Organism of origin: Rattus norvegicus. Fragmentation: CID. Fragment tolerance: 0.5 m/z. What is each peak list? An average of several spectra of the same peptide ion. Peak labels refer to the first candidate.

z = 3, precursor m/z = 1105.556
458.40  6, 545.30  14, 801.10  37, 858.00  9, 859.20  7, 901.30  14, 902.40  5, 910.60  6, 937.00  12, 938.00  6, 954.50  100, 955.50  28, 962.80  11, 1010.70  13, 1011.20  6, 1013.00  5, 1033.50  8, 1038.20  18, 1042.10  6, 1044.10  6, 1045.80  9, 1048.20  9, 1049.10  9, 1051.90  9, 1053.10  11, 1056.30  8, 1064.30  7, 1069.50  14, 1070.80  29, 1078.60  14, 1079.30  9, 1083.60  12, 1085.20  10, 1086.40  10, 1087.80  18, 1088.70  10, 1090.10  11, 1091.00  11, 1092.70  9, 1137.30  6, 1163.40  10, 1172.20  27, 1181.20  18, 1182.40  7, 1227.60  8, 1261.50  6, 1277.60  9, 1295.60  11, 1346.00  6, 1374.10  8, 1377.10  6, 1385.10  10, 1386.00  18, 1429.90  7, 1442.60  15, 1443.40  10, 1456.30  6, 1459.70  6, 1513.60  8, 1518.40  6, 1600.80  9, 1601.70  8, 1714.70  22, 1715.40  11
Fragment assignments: y9 at 954.50, y12 at 1227.60, y17^2+ at 901.30, y18^2+ at 937.00, y19^2+ at 1010.70, y20^2+ at 1045.80, y26^2+ at 1346.00, b13 at 1295.60, b14 at 1442.60, b15 at 1513.60, b16^2+ at 801.10, b21^2+ at 1087.80, b23^2+ at 1181.20, b27^2+ at 1386.00, b13-H2O at 1277.60, b23-H2O^2+ at 1172.20, y16^2+ or b17^2+ at 858.00, y15 or b16 at 1600.80, y16 or b17 at 1714.70, y9 isotope at 955.50, b14 isotope at 1443.40
Likeliest peptide: TAPLLEAVDNLSAFASNPEFSSVPAQISPEGR
Certainty: 90%
Elemental formula: C146H228N38O50; Calculated mass: 3313.6467 Da; Share of listed intensity explained: 51%; Cleavages seen: 10 of 31; Order taken from the database: T1-E6, A7-S12, N17-F20, S22-V23, P24-I27, S28-R32